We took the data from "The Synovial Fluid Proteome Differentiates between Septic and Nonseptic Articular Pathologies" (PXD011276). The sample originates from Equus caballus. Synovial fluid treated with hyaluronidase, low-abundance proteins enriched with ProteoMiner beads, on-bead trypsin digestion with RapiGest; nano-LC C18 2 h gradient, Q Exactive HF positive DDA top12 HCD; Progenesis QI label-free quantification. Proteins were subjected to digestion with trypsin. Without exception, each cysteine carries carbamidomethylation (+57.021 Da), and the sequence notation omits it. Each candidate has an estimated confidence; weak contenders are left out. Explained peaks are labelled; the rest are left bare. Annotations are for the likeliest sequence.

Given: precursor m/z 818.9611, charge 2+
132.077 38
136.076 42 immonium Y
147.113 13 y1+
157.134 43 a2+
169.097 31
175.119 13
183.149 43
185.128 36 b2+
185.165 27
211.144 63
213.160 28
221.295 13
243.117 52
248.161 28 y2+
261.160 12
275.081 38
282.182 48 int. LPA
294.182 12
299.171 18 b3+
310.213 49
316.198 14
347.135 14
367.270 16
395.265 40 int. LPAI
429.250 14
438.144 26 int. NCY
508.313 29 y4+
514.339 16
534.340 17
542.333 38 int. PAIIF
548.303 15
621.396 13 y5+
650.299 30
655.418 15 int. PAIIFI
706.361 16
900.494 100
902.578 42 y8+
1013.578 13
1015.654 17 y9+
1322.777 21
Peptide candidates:
  ALNCYLPAIIFITK - 99%
PTMs: only the fixed ones
Monoisotopic mass: 1635.9058 Da
Species: Equus caballus